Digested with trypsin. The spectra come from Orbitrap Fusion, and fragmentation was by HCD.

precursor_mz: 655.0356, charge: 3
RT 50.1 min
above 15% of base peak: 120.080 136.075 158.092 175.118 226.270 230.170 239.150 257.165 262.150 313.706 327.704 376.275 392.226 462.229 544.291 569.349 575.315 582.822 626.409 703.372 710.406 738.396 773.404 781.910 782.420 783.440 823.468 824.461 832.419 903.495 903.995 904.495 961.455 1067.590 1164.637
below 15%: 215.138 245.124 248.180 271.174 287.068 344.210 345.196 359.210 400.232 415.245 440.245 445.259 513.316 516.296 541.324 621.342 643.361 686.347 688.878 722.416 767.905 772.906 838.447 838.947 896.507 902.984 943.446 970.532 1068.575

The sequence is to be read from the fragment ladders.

A neutral mass of 1962.085 Da follows from the precursor at m/z 655.0356 with charge 3+.

y ladder as read from the C-terminus, with water plus a proton (19.018) as the base:
y1 175.118: +156.100 = R
y? 722.416: +547.298 = unidentified residues
y? 823.468: +101.052 = T
y? 970.532: +147.064 = F
y? 1067.590: +97.058 = P
y? 1164.637: +97.047 = P
Last y ion to MH+: 798.46 = unidentified residues

Take a proton (1.007) as the start and read the b series from the N-terminus:
b1 344.210: +343.203 = N with the terminal +229.16
b2 415.245: +71.035 = A
b3 544.291: +129.046 = E
b4 643.361: +99.070 = V
b6 896.507: +253.146 = a mass that would fit P + R

From b 643.361, y 1164.637 and the neutral mass: 156.10 = R

These singly charged ions give only part of the sequence: [TMT6plex]-NAEVRPPFT{547.298}R.

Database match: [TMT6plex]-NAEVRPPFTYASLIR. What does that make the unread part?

547.298: YASLI, 547.301 by calculation
Its calculated mass is 1962.089 Da, and the precursor gives 1962.085.

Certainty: confident, 99%
Peak identities: 120.080 immonium F | 136.075 immonium Y | 158.092 y1-NH3+ | 175.118 y1+ | 230.170 cleaved tag | 271.174 y2-NH3+ | 344.210 b1+ | 400.232 b5++ | 415.245 b2+ | 440.245 b6-NH3++ | 516.296 a3+ | 544.291 b3+ | 582.822 y10++ | 621.342 b9++ | 643.361 b4+ | 710.406 y12++ | 722.416 y6+ | 738.396 b11++ | 772.906 b12-H2O++ | 773.404 b12-NH3++ | 781.910 b12++ | 823.468 y7+ | 838.447 b13++ | 838.947 b13++ M+1 | 896.507 b6+ | 970.532 y8+ | 1067.590 y9+ | 1164.637 y10+